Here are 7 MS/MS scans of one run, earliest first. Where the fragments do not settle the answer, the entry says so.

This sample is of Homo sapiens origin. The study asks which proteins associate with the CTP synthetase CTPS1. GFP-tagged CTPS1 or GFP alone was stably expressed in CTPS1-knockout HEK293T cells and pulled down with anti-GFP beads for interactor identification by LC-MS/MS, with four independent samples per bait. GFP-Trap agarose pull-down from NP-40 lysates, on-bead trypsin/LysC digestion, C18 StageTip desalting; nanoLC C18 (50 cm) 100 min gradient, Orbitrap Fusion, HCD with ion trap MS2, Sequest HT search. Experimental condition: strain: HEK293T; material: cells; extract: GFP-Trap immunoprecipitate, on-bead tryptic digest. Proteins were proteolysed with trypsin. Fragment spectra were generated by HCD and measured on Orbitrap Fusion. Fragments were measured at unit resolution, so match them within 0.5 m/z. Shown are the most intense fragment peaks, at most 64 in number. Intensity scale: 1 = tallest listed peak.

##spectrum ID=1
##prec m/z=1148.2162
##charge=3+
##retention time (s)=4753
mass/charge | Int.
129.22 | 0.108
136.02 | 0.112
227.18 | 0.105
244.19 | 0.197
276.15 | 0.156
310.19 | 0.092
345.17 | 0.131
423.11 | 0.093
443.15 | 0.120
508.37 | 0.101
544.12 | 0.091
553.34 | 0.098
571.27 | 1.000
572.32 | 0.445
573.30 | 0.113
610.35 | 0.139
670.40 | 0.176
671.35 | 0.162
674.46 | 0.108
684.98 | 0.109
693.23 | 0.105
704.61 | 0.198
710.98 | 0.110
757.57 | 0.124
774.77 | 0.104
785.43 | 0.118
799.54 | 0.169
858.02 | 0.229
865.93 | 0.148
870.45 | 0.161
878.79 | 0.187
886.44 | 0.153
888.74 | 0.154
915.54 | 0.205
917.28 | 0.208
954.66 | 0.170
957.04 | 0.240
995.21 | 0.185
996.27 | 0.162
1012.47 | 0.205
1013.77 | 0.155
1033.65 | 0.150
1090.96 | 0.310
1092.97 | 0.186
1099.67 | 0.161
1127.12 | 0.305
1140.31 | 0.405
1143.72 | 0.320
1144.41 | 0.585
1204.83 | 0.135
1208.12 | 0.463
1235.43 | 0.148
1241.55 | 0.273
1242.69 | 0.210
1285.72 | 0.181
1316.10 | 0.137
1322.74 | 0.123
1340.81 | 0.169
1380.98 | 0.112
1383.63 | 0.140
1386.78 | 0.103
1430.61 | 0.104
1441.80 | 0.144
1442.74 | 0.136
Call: FQAEASEKDSSSMM[Oxidation]QTLLTVTQNVEVPETPK with an M+1 precursor (0.45); alternatively FQAEASEKDSSSM[Oxidation]MQTLLTVTQNVEVPETPK with an M+1 precursor (0.30); alternatively FQAEASEKDSSSM[Oxidation]MQ[Deamidated]TLLTVTQNVEVPETPK (0.10); alternatively none of these (0.15)
Species: Homo sapiens
Measured neutral mass: 3441.627 Da (M+1 peak)
Ion assignments, assuming the first: 227.18 is y2-17 | 244.19 is y2 | 276.15 is b2 | 345.17 is y3 | 553.34 is y5-18 | 571.27 is y5 | 572.32 is y5 M+1 | 670.40 is y6 | 799.54 is y7 | 1012.47 is y9 | 1140.31 is y10 | 1241.55 is y11 | 1242.69 is y11 M+1 | 1340.81 is y12 | 1386.78 is b25(2+) | 1441.80 is y13 | 1442.74 is y13 M+1

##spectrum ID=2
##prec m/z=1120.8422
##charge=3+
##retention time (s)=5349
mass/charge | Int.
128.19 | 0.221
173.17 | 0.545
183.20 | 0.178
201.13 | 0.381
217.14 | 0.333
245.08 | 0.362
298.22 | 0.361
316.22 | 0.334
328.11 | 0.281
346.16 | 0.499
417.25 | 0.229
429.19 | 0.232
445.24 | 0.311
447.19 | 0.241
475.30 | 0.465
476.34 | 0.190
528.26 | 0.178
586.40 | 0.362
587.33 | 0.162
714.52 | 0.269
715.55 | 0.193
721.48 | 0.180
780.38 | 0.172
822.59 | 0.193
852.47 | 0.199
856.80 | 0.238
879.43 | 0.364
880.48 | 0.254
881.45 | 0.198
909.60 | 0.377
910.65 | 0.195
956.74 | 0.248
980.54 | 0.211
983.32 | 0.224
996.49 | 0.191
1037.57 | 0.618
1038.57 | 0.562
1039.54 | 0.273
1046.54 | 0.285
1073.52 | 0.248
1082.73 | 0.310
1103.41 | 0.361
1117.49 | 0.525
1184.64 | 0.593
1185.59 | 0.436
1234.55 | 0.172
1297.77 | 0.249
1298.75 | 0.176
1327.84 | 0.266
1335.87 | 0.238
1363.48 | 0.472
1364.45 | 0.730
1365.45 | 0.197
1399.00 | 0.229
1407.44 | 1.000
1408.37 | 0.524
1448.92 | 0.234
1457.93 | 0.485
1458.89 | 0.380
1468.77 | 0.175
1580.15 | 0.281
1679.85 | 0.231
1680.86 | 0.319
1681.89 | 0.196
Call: unknown
Measured neutral mass: 3359.505 Da

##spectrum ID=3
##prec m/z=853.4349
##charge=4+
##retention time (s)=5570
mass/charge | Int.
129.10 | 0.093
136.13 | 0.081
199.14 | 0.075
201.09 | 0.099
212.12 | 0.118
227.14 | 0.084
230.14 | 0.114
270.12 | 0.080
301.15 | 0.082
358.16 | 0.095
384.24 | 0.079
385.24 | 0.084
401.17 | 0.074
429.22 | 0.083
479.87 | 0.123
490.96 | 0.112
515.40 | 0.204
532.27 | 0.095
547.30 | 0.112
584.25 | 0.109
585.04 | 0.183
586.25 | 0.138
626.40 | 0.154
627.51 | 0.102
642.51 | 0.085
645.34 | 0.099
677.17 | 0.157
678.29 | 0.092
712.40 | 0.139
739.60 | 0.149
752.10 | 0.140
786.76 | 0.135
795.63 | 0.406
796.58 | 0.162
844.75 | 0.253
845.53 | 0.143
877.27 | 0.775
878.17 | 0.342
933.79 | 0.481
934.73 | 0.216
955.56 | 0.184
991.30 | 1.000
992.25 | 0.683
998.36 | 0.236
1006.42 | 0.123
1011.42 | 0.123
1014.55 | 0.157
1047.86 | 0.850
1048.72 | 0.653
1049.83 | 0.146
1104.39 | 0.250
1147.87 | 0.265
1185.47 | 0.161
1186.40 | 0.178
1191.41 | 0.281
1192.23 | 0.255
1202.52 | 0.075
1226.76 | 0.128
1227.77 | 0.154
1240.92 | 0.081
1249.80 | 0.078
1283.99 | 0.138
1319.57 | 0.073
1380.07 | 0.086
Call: ATGATQQDANASSLLDIYSFWLNRSAKVPER with an M+1 precursor (0.98)
Species: Homo sapiens
Measured neutral mass: 3409.710 Da (M+1 peak)
Ion assignments: 136.13 is imm. Y | 201.09 is y3(2+) | 212.12 is b3-18 | 230.14 is b3 | 301.15 is b4 | 401.17 is y3 | 479.87 is b10(2+) | 752.10 is y12(2+) | 795.63 is y13(2+) | 877.27 is y14(2+) | 933.79 is y15(2+) | 991.30 is y16(2+) | 1011.42 is b11-18 | 1047.86 is y17(2+) | 1104.39 is y18(2+) | 1147.87 is y19(2+) | 1185.47 is b13-18 | 1191.41 is y20(2+) | 1226.76 is y21(2+) | 1283.99 is y22(2+) | 1319.57 is y23(2+)

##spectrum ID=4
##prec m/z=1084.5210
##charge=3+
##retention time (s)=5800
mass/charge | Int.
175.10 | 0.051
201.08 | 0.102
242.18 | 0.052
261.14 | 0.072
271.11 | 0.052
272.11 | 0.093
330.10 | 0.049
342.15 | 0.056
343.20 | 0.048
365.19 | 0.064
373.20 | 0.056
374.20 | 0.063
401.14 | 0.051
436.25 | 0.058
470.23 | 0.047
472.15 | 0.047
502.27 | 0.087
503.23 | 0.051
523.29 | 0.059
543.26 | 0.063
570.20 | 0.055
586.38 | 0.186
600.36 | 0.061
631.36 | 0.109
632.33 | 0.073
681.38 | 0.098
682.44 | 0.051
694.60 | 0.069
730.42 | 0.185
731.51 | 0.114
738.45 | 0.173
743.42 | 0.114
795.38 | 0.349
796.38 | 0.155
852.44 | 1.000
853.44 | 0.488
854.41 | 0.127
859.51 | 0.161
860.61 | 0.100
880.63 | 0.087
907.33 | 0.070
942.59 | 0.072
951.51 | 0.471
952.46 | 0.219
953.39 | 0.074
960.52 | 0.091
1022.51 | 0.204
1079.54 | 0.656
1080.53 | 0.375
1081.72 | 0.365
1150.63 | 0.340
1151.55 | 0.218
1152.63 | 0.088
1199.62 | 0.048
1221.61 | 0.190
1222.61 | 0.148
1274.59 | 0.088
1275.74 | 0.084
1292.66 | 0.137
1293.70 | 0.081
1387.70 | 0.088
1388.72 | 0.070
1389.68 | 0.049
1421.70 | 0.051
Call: FLLQEVETQEGLGDAEAEAAAGAVGGGGTSAW[Trp->Kynurenin]R (0.90)
Species: Homo sapiens
Measured neutral mass: 3250.541 Da
Ion assignments: 175.10 is y1 | 261.14 is b2 | 365.19 is y2 | 374.20 is b3 | 436.25 is y3 | 502.27 is b4 | 523.29 is y4 | 631.36 is b5 | 681.38 is y6 | 682.44 is y6 M+1 | 730.42 is b6 | 731.51 is b6 M+1 | 738.45 is y7 | 795.38 is y8 | 796.38 is y8 M+1 | 852.44 is y9 | 853.44 is y9 M+1 | 859.51 is b7 | 860.61 is b7 M+1 | 880.63 is b16(2+) | 942.59 is b8-18 | 951.51 is y10 | 952.46 is y10 M+1 | 960.52 is b8 | 1022.51 is y11 | 1079.54 is y12 | 1080.53 is y12 M+1 | 1150.63 is y13 | 1151.55 is y13 M+1 | 1199.62 is b10-18 | 1221.61 is y14 | 1222.61 is y14 M+1 | 1274.59 is b11 | 1275.74 is b11 M+1 | 1292.66 is y15 | 1293.70 is y15 M+1 | 1387.70 is b12 | 1388.72 is b12 M+1 | 1421.70 is y16

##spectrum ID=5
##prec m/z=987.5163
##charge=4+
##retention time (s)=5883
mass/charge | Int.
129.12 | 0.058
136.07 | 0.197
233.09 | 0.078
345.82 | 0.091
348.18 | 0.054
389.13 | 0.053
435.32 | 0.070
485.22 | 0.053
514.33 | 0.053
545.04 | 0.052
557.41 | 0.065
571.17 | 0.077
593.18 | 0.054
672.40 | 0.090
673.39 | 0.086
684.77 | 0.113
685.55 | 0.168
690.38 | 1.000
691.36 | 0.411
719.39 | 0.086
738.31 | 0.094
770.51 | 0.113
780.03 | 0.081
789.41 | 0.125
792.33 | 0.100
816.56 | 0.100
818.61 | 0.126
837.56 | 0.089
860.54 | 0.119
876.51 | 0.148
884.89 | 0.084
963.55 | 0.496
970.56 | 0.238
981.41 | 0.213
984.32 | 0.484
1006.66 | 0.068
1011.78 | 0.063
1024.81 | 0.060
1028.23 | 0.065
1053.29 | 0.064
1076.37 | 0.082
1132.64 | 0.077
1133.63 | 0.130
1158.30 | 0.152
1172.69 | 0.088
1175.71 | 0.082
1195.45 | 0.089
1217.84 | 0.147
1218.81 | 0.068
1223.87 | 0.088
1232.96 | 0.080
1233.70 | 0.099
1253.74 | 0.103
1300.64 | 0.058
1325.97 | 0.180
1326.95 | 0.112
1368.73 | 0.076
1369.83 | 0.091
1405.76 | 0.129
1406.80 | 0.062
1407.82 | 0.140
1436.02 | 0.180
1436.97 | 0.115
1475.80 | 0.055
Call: TMVSLGVKNPLLDLTALEDKPLDEGYGISSVPSASNSK with an M+1 precursor (0.98)
Species: Homo sapiens
Measured neutral mass: 3946.036 Da (M+1 peak)
Ion assignments: 129.12 is y1-18 | 136.07 is imm. Y | 233.09 is b2 | 345.82 is y7(2+) | 348.18 is y3 | 435.32 is y4 | 672.40 is y7-18 | 684.77 is y20(3+) or b13(2+) | 690.38 is y7 | 691.36 is y7 M+1 | 789.41 is y8 | 792.33 is b15(2+) | 816.56 is b8 | 860.54 is y25(3+) | 876.51 is y9 | 963.55 is y10 | 1053.29 is b30(3+) | 1133.63 is y12 | 1223.87 is b23-18(2+) | 1253.74 is b12 | 1325.97 is b25(2+) | 1368.73 is b13 | 1436.02 is b27(2+)

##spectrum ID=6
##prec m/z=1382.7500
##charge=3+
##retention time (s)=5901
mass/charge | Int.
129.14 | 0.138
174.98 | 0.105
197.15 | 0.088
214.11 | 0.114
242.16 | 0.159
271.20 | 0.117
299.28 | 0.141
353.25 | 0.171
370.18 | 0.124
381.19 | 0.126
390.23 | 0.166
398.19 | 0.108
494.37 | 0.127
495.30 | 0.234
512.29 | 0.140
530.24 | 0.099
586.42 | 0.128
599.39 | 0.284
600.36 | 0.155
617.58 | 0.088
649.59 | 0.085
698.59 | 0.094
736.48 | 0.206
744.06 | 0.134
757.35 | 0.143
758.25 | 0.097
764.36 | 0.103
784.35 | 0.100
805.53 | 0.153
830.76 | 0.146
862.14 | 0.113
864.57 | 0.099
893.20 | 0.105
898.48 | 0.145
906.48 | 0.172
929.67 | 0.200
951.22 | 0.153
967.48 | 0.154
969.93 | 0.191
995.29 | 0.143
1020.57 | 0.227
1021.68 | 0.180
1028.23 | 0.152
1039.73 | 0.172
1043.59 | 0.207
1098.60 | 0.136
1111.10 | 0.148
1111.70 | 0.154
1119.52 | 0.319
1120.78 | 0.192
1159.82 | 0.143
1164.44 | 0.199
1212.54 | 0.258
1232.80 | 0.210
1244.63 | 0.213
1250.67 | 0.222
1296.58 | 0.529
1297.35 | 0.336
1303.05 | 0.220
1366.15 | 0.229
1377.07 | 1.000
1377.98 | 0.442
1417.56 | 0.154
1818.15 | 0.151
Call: QLGVNPSTTGTQELKPGLEGSLGVGDTLYLVNGLHPLTLR with an M+1 precursor (0.80); alternatively QLGVNPSTTGTQELKPGLEGSLGVGDTLYLVN[Deamidated]GLHPLTLR (0.10)
Deamidation and a 13C precursor both add about 1 Da.
Species: Homo sapiens
Measured neutral mass: 4145.228 Da (M+1 peak)
Ion assignments, assuming the first: 174.98 is y1 | 214.11 is a2 | 242.16 is b2 | 271.20 is a3 or y2-17 | 299.28 is b3 | 381.19 is b4-17 | 398.19 is b4 | 495.30 is b5-17 | 512.29 is b5 | 599.39 is y5 | 698.59 is y12(2+) | 736.48 is y6 | 805.53 is y14(2+) | 864.57 is y25(3+) | 898.48 is b9 | 906.48 is y8 | 1020.57 is y9 | 1021.68 is y9 M+1 | 1098.60 is y21(2+) | 1119.52 is y10 | 1232.80 is y11 | 1296.58 is y25(2+) or b13-17

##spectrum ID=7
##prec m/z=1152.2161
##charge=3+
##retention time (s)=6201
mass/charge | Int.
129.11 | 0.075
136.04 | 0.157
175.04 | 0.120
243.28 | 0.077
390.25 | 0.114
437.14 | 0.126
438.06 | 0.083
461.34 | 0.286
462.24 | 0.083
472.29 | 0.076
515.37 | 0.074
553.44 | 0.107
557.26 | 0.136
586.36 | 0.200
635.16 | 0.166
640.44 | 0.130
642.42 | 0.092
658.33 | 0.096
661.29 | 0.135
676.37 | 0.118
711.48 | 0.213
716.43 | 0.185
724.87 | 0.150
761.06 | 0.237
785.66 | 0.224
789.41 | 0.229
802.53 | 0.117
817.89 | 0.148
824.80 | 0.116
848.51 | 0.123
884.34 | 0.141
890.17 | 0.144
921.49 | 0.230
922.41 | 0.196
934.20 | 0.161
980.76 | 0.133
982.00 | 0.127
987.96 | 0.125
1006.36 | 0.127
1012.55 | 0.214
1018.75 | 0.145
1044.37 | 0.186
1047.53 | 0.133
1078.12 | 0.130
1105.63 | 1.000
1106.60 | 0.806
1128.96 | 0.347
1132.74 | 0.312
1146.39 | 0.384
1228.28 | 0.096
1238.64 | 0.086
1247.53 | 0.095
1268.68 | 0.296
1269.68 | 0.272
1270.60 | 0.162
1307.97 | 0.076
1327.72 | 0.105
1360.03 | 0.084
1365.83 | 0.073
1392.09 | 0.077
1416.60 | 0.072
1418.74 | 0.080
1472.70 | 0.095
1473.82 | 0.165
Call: EGEAGMTLTYDP[Oxidation]TTAAIQNGFYPSPYSIATNR with an M+2 precursor (0.75); alternatively EGEAGM[Oxidation]TLTYDPTTAAIQNGFYPSPYSIATNR with an M+2 precursor (0.10); alternatively none of these (0.15)
Same sequence; the site is what is uncertain.
Species: Homo sapiens
Measured neutral mass: 3453.626 Da (M+2 peak)
Ion assignments, assuming the first: 136.04 is imm. Y | 175.04 is y1 | 390.25 is y3 | 461.34 is y4 | 462.24 is y4 M+1 | 553.44 is y10(2+) | 557.26 is b6-18 | 635.16 is y11(2+) | 658.33 is b7-18 | 661.29 is y6 | 676.37 is b7 | 789.41 is b8 | 921.49 is y8 | 934.20 is b18(2+) | 1105.63 is y10 | 1106.60 is y10 M+1 | 1268.68 is y11 | 1269.68 is y11 M+1 | 1472.70 is y13